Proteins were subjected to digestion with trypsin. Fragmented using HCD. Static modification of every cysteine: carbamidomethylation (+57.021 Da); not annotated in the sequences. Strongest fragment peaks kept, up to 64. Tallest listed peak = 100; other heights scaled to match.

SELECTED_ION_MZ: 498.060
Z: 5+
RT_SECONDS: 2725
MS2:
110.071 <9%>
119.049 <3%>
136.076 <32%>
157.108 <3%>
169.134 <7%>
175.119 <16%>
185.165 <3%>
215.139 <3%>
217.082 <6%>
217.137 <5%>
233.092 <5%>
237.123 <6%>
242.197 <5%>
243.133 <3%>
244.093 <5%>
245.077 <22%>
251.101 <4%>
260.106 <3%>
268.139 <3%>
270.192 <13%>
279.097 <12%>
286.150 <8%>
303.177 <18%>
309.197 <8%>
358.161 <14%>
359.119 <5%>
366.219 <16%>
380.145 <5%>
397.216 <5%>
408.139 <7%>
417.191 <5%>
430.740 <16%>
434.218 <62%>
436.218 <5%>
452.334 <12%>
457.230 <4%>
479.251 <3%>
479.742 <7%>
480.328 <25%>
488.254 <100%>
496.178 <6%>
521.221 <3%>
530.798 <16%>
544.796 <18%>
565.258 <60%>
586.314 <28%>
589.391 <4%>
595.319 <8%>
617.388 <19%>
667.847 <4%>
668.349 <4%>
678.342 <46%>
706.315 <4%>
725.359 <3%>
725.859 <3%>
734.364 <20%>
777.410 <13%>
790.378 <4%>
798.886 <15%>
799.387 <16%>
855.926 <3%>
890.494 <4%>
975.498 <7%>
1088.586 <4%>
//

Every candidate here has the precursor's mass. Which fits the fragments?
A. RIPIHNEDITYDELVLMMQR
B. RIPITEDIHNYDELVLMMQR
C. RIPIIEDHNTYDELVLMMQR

Select A (RIPIHNEDITYDELVLMMQR). b and y ions matched to peaks: 21 for A, 13 for B and 15 for C.

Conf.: fairly confident, 90%
Fragment annotation: imm H (110.071), imm Y (136.076), y1-H2O (157.108), y1 (175.119), int. IT (215.139), int. ED-CO (217.082), a2 (242.197), int. EL (243.133), int. NE (244.093), int. ED (245.077), int. YD-CO (251.101), int. MQ (260.106), b2 (270.192), int. YD (279.097), y2-NH3 (286.150), y2 (303.177), b5²⁺ (309.197), int. EDI (358.161), int. NED (359.119), b6²⁺ (366.219), int. TYD (380.145), b10³⁺ (397.216), int. YDE (408.139), y3-NH3 (417.191), b7²⁺ (430.740), y3 (434.218), a4 (452.334), int. DELV (457.230), b8-H2O²⁺ (479.251), b8-NH3²⁺ (479.742), b4 (480.328), b8²⁺ (488.254), int. HNED (496.178), int. YDEL (521.221), b9²⁺ (544.796), y4 (565.258), b10-H2O²⁺ (586.314), a5 (589.391), b10²⁺ (595.319), b5 (617.388), b11-H2O²⁺ (667.847), b11-H2O²⁺ M+1 (668.349), y5 (678.342), int. PIHNED (706.315), b12-H2O²⁺ (725.359), b12-H2O²⁺ M+1 (725.859), b12²⁺ (734.364), y6 (777.410), b13-NH3²⁺ (790.378), b13²⁺ (798.886), b13²⁺ M+1 (799.387), y7 (890.494), b8 (975.498), b9 (1088.586)